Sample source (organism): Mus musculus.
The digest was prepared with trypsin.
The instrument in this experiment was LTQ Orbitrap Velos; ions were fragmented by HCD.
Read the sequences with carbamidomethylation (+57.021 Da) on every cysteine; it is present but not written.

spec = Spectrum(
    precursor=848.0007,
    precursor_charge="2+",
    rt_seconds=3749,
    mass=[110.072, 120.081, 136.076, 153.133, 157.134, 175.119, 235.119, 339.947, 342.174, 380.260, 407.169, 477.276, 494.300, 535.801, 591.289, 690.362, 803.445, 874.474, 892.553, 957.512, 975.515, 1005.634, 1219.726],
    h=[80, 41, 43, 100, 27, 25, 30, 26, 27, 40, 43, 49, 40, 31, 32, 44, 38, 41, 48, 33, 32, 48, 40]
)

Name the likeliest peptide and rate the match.
AIGPHDVLATLLNNLK[+6.0201]
Confidence: confident, 99%
Other contenders: none close

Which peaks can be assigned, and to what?
153.133 [y1] | 380.260 [y3] | 494.300 [y4] | 892.553 [y8] | 1005.634 [y9] | 1219.726 [y11] | 591.289 [b6] | 690.362 [b7] | 803.445 [b8] | 874.474 [b9] | 975.515 [b10] | 477.276 [y4-NH3] | 957.512 [b10-H2O] | 535.801 [b11-H2O++] | 157.134 [a2] | 235.119 [internal PH] | 342.174 [internal LNN] | 407.169 [internal GPHD] | 110.072 [H immonium]

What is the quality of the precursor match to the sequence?
theoretical_mz=847.9984; error=+2.7 ppm.